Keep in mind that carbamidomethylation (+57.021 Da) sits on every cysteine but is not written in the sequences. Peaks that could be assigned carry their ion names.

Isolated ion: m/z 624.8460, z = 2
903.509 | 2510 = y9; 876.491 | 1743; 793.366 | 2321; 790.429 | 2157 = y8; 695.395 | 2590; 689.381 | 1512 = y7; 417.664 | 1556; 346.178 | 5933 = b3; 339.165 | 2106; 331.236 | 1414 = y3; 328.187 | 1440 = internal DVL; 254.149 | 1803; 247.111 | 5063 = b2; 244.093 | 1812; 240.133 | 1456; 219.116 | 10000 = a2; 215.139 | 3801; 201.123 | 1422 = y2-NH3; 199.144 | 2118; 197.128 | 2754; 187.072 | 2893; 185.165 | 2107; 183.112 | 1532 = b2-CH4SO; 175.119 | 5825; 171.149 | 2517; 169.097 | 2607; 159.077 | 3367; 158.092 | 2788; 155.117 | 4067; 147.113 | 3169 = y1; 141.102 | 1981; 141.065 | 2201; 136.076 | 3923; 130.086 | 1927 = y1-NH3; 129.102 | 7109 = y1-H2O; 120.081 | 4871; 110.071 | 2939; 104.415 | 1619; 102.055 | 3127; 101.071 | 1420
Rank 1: M[+15.9949]VVITSGDVLAK, probability 99%
PTMs: oxidation on M1; Cleavages seen: 6 of 11; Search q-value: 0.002; Species: Bordetella bronchiseptica; Precursor neutral mass: 1247.677 Da; Peptide ends: one end was not made by the enzyme; Order not fixed by the main ion series: M1-V2, S6-V9, L10-A11

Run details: Organism of origin: Bordetella bronchiseptica. Conditions of this sample: material: cells; medium: Stainer-Scholte medium. Enzyme used for proteolysis: trypsin. MS used: Q Exactive.